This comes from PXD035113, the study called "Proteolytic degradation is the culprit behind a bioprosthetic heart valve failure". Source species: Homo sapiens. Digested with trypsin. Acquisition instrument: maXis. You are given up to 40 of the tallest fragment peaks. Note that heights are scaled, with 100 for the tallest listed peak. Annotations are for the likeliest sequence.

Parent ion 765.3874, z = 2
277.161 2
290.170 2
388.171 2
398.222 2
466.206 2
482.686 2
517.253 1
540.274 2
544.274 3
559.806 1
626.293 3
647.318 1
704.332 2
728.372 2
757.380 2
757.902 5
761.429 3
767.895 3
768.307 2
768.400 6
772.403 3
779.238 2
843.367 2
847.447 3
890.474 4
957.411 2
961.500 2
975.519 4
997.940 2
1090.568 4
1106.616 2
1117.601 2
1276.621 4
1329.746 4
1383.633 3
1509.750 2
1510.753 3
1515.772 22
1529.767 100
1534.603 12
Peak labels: 843.367 (b8); 847.447 (y7); 957.411 (b9); 975.519 (y8); 1117.601 (y10); 1383.633 (b13); 1529.767 (prec)
Putative IDs:
* (pyro)-EATEAAKC(cam)NLLAEK (prob. 0.35)
Neutral mass: 1528.760 Da